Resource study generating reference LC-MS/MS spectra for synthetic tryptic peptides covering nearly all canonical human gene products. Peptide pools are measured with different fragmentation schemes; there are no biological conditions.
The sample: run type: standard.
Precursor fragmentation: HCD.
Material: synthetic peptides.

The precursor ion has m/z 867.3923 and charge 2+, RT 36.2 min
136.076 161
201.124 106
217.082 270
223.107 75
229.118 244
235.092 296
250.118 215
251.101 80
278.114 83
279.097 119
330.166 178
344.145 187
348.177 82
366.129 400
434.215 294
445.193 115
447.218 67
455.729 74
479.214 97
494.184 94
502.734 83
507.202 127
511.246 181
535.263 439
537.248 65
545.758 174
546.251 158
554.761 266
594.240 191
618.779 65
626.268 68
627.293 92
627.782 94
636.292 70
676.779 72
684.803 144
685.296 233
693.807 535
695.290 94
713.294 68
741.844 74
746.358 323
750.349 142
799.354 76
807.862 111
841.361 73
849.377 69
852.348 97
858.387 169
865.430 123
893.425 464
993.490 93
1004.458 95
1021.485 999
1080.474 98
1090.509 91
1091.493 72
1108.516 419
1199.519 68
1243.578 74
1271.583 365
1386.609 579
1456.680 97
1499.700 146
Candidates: {"NYRTPNFQSYDLDT": "99%"}
Mods: none; Calculated monoisotopic mass: 1732.7693 Da; Error: +0.4 ppm; Bond coverage: 11 of 13; Precursor neutral mass: 1732.770 Da
Peak labels:
immonium Y 136.076
internal DL-28 201.124
y2-18 217.082
internal SY-28 223.107
internal DL 229.118
y2 235.092
a2 250.118
internal SY 251.101
b2 278.114
internal YD 279.097
y3-18 330.166
internal DLD 344.145
y3 348.177
internal SYD 366.129
b3 434.215
y4-18 445.193
b7(2+) 447.218
internal SYDL 479.214
b8-17(2+) 502.734
b8(2+) 511.246
b4 535.263
b9-18(2+) 545.758
b9-17(2+) 546.251
b9(2+) 554.761
y5 626.268
b10-18(2+) 627.293
b10-17(2+) 627.782
b10(2+) 636.292
b11-18(2+) 684.803
b11-17(2+) 685.296
b11(2+) 693.807
y6-18 695.290
y6 713.294
b6 746.358
b12(2+) 750.349
b13-17(2+) 799.354
b13(2+) 807.862
y7 841.361
precursor-18(2+) 858.387
a7 865.430
b7 893.425
a8 993.490
b8-17 1004.458
b8 1021.485
b9-18 1090.509
b9-17 1091.493
b9 1108.516
y10 1199.519
a10 1243.578
b10 1271.583
b11 1386.609
y12 1456.680
b12 1499.700